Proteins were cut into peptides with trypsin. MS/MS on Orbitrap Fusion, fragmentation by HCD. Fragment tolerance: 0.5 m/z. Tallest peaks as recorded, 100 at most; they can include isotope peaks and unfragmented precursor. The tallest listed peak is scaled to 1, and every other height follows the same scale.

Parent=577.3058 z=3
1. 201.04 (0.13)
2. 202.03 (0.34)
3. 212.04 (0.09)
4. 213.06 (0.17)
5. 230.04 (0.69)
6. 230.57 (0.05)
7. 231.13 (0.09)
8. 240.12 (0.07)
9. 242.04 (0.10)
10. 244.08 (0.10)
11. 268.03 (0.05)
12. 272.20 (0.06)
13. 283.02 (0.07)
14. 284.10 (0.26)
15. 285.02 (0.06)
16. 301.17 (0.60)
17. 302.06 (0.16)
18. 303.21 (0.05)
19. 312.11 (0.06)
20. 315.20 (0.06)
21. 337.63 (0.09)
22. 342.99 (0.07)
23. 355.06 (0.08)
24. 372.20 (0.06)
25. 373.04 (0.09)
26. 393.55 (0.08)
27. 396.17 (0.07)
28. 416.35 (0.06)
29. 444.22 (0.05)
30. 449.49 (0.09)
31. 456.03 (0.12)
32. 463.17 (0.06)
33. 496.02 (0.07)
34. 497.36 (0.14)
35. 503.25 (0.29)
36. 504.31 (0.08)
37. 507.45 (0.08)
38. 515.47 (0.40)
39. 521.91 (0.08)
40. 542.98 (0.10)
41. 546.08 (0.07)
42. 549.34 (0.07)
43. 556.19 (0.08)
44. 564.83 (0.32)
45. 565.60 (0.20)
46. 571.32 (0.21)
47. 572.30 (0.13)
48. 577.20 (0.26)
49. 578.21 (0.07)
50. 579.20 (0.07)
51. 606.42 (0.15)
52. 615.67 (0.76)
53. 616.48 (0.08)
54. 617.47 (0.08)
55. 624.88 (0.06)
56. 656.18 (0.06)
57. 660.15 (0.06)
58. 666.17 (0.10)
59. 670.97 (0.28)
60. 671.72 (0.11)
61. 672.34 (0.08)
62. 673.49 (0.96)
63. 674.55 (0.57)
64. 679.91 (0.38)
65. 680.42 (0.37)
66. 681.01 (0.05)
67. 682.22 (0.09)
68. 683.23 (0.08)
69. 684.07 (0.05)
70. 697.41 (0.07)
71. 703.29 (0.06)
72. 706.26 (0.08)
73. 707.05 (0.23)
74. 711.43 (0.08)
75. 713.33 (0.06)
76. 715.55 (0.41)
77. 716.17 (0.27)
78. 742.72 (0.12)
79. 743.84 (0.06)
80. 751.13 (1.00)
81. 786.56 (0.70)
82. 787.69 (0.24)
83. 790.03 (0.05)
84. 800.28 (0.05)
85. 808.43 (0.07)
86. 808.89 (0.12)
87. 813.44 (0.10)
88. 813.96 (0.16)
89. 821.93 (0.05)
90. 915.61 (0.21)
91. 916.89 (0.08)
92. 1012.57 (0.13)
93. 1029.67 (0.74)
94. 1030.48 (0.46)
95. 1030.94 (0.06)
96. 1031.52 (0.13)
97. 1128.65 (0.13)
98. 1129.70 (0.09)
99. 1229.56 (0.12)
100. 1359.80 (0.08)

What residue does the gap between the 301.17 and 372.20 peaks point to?
A gap of 71.03 fits alanine (A), residue mass 71.04.

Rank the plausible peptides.
NDAAETVNEIGLSIKR
Posterior probability: 99%

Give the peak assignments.
202.03 a(2); 212.04 b(2)-18; 213.06 b(2)-17; 230.04 b(2); 284.10 b(3)-17; 301.17 b(3); 372.20 b(4); 416.35 y(3); 449.49 y(8)-18^2+; 503.25 y(4); 504.31 y(4) isotope; 515.47 y(9)^2+; 564.83 y(10)^2+; 571.32 parent-18^3+; 615.67 y(11)^2+; 670.97 y(12)-18^2+; 673.49 y(6); 679.91 y(12)^2+; 715.55 y(13)^2+; 751.13 y(14)^2+; 786.56 y(7); 787.69 y(7) isotope; 808.89 y(15)^2+; 915.61 y(8); 1029.67 y(9); 1030.48 y(9) isotope; 1128.65 y(10); 1129.70 y(10) isotope